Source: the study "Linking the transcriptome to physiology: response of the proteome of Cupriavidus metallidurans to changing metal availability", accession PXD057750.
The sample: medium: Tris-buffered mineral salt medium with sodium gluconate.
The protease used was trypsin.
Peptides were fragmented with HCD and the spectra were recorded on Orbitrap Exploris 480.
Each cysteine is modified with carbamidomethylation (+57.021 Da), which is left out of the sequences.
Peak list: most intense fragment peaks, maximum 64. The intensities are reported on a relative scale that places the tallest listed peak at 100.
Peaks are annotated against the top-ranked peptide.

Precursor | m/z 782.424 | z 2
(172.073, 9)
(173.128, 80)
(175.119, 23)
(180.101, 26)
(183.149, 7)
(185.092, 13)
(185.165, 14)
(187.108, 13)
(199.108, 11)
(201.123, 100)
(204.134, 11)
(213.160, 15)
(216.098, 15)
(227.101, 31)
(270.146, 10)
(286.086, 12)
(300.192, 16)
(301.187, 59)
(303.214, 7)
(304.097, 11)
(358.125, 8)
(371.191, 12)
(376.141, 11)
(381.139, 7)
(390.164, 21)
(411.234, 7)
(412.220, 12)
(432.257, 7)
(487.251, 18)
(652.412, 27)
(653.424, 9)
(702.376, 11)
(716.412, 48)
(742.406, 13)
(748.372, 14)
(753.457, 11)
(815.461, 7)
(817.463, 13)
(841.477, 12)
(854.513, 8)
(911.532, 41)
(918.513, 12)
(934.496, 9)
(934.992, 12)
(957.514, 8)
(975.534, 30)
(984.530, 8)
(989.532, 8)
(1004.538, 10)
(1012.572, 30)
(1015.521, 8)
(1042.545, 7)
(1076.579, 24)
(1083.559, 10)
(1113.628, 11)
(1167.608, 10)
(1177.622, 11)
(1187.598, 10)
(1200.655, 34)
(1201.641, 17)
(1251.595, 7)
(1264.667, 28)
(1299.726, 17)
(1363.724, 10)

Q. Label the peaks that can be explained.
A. 175.119 is y1 | 716.412 is y6 | 817.463 is y7 | 918.513 is y8 | 975.534 is y9 | 1076.579 is y10 | 1177.622 is y11 | 1264.667 is y12 | 1363.724 is y13 | 201.123 is b2 | 300.192 is b3 | 652.412 is y6-CH4SO | 854.513 is y8-CH4SO | 911.532 is y9-CH4SO | 957.514 is y9-H2O | 1113.628 is y11-CH4SO | 1200.655 is y12-CH4SO | 1299.726 is y13-CH4SO | 173.128 is a2

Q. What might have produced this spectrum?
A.
1. TVVSTTGTTPLAM[+15.9949]IR (99%)
Probable second peptide in the scan: GNPEYYVAEIQPGK (2+), giving 172.073 is b2 | 204.134 is y2 | 301.187 is y3 | 742.406 is y7 | 841.477 is y8 | 1004.538 is y9 | 1167.608 is y10